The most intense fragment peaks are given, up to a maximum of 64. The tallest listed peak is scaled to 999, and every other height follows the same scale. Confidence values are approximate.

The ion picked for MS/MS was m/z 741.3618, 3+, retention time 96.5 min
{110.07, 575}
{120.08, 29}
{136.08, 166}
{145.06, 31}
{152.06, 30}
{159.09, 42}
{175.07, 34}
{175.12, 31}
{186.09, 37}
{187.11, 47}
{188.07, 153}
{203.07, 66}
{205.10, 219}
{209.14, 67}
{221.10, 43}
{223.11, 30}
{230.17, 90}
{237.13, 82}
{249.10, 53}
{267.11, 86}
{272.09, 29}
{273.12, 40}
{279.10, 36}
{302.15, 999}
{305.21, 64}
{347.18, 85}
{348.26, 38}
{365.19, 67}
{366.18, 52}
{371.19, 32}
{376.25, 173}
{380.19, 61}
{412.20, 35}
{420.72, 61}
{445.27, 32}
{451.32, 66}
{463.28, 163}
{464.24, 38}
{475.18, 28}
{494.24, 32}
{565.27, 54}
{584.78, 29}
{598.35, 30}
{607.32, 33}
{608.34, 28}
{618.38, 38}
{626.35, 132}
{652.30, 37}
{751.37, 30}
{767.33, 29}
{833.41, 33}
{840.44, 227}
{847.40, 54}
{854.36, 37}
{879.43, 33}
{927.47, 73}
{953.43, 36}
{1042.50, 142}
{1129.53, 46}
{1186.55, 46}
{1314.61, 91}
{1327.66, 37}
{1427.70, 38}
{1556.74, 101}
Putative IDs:
  [TMTpro]-ASYDVSDSGQLEHVQPW: confident
Modifications: a TMTpro tag on the N-terminus
Share of listed intensity explained: 79%
Bond coverage: 14 of 16
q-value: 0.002
Annotation: 205.10: y_1, 302.15: y_2, 376.25: b_1, 463.28: b_2, 626.35: b_3, 840.44: b_5, 927.47: b_6, 1042.50: b_7, 1129.53: b_8, 1186.55: b_9, 1314.61: b_10, 1427.70: b_11, 1556.74: b_12, 847.40: b_13²⁺, 412.20: y_3-H2O, 445.27: b_2-H2O, 608.34: b_3-H2O, 348.26: a_1, 598.35: a_3, 145.06: int. SG, 175.07: int. SD-CO, 186.09: int. GQ, 187.11: int. VS, 203.07: int. SD, 209.14: int. HV-CO, 237.13: int. HV, 249.10: int. EH-H2O, 267.11: int. EH, 273.12: int. SGQ, 279.10: int. YD, 365.19: int. HVQ, 366.18: int. EHV, 371.19: int. QLE, 380.19: int. LEH, 494.24: int. EHVQ, 110.07: immonium H, 136.08: immonium Y, 159.09: immonium W, 305.21: whole tag

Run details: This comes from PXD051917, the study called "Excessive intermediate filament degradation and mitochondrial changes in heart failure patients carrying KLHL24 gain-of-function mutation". Sampled organism(s): Homo sapiens. Proteins were digested with trypsin. How were the spectra acquired? On Orbitrap Exploris 480, using HCD.